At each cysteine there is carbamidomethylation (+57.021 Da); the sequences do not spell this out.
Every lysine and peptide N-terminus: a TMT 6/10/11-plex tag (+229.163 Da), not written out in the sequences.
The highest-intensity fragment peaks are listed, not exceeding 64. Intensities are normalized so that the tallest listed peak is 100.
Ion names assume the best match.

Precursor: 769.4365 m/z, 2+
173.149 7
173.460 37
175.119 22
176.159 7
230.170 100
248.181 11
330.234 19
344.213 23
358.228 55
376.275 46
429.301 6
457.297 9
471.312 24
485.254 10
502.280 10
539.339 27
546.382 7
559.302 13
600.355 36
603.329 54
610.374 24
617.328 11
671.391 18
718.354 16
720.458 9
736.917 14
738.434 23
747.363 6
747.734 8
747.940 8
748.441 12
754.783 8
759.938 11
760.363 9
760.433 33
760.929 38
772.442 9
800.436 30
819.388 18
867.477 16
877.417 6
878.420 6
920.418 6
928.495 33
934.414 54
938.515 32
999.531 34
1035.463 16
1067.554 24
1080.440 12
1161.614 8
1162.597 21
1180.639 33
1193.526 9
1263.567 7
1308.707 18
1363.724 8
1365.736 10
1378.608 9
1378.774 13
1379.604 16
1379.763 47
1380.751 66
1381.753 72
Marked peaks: 230.17 [tag ion] | 330.23 [a1] | 358.23 [b1] | 376.28 [y1] | 471.31 [b2] | 539.34 [y2] | 600.36 [b3] | 610.37 [y3] | 671.39 [b4] | 738.43 [y4] | 760.43 [p-18^2] | 760.93 [p-18^2+i] | 772.44 [a5] | 800.44 [b5] | 867.48 [y5] | 928.50 [b6] | 938.52 [y6] | 999.53 [b7] | 1067.55 [y7] | 1162.60 [b8] | 1180.64 [y8]
Best candidate: QLEAEQAYK (99%)
Modifications: only the fixed ones | Molecular formula: C63[13C]8H114N14[15N]2O21 | Theoretical neutral mass: 1536.8554 Da | Intensity explained: 48% | Cleavages seen: 8 of 8 | Precursor neutral mass: 1536.858 Da
Probable co-eluting peptide: NLCSDDTPMVR, 2+, precursor 768.87. Ions: 175.12 [y1] | 457.30 [b2] | 502.28 [y4] | 603.33 [y5] | 617.33 [b3] | 718.35 [y6] | 819.39 [b5] | 920.42 [y8] | 934.41 [b6] | 1035.46 [b7] | 1080.44 [y9] | 1193.53 [y10]

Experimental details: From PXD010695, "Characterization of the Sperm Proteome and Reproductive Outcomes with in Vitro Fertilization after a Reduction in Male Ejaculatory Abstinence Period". The sample derives from Homo sapiens. The sample: material: sperm from semen; clinical group: normal. The peptides come from proteins digested with trypsin. The instrument in this experiment was Orbitrap Fusion; ions were fragmented by HCD.